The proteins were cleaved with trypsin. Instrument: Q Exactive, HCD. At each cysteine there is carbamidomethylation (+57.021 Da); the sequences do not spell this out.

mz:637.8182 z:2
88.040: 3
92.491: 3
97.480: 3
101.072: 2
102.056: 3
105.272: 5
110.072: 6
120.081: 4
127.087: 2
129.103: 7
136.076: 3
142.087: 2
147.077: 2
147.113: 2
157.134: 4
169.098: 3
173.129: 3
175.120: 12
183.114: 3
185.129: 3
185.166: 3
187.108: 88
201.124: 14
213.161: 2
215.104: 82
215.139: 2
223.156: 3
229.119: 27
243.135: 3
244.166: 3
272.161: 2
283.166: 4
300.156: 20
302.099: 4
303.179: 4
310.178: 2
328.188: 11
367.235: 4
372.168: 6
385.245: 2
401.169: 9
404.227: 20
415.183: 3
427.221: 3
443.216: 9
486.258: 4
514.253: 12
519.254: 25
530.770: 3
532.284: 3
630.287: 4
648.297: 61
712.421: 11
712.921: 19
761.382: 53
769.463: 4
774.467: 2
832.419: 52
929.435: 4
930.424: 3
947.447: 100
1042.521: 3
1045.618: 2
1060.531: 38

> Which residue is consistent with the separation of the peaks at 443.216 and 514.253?
The gap amounts to 71.037; the matching residue is alanine (A) at residue mass 71.037.

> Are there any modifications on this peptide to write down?
No, there is none to report.

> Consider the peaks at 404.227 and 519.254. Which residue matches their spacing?
The observed gap, 115.027, agrees with the residue mass of aspartate (D), 115.027.

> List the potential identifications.
#1 DVIDALEDTQR (confidence 99%)

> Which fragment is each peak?
* 947.447 = y8
* 187.108 = a2
* 215.104 = b2
* 648.297 = y5
* 761.382 = y6
* 832.419 = y7
* 1060.531 = y9
* 229.119 = internal ID
* 519.254 = y4
* 404.227 = y3
* 300.156 = internal IDA
* 201.124 = internal ID-CO
* 514.253 = b5
* 175.120 = y1
* 328.188 = b3
* 443.216 = b4
* 929.435 = y8-H2O
* 157.134 = internal AL-CO
* 486.258 = a5
* 630.287 = y5-H2O
* 303.179 = y2
* 930.424 = y8-NH3
* 530.770 = y9 2+
* 185.129 = internal AL
* 102.056 = immonium E
* 185.166 = internal VI-CO
* 1042.521 = y9-H2O
* 88.040 = a1
* 243.135 = internal LE
* 215.139 = internal LE-CO
* 213.161 = internal VI
* 310.178 = b3-H2O
* 101.072 = immonium Q

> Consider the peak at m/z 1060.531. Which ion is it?
Ion: y9. m/z: 1060.531. Corresponds to the last 9 residues (IDALEDTQR), charge 1+.